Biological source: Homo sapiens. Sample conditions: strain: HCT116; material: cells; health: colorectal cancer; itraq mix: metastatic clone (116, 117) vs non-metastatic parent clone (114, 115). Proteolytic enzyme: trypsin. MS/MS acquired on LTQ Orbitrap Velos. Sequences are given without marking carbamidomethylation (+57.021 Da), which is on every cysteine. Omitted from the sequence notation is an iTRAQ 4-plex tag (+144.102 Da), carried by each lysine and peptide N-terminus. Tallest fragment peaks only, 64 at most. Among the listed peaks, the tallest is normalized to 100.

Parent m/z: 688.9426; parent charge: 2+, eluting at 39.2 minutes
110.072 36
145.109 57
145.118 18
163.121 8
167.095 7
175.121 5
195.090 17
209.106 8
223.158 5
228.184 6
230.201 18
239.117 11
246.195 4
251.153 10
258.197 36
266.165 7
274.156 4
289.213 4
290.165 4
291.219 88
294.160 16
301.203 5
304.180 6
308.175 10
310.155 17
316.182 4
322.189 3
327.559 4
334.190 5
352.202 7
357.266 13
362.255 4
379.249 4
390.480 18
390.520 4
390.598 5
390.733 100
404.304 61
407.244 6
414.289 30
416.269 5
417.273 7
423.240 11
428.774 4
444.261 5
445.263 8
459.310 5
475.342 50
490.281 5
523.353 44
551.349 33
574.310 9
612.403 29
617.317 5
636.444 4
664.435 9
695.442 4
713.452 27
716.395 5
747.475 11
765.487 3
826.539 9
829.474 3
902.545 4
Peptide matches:
  IVGHLTHALK (90%)
Chemical formula: C58[13C]6H109N17[15N]2O14
Calculated mass: 1375.8543 Da
Precursor mass error: +11.8 ppm
Intensity explained: 66%
Bond coverage: 9 of 9
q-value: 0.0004
Protein: Acetyl-CoA acetyltransferase, mitochondrial (ACAT1, P24752)
Protein positions: 394-403
Annotation: 291.219 y1, 404.304 y2, 475.342 y3, 612.403 y4, 713.452 y5, 826.539 y6, 258.197 b1, 357.266 b2, 414.289 b3, 551.349 b4, 664.435 b5, 765.487 b6, 902.545 b7, 695.442 y5-H2O, 747.475 b6-H2O, 230.201 a1, 523.353 a4, 636.444 a5, 167.095 internal-GH-CO, 195.090 internal-GH, 209.106 internal-HA, 223.158 internal-HL-CO, 239.117 internal-TH, 251.153 internal-HL, 294.160 internal-VGH, 308.175 internal-GHL, 310.155 internal-THA, 322.189 internal-HAL, 334.190 internal-HLT-H2O, 352.202 internal-HLT, 407.244 internal-VGHL, 423.240 internal-LTHA, 110.072 immonium H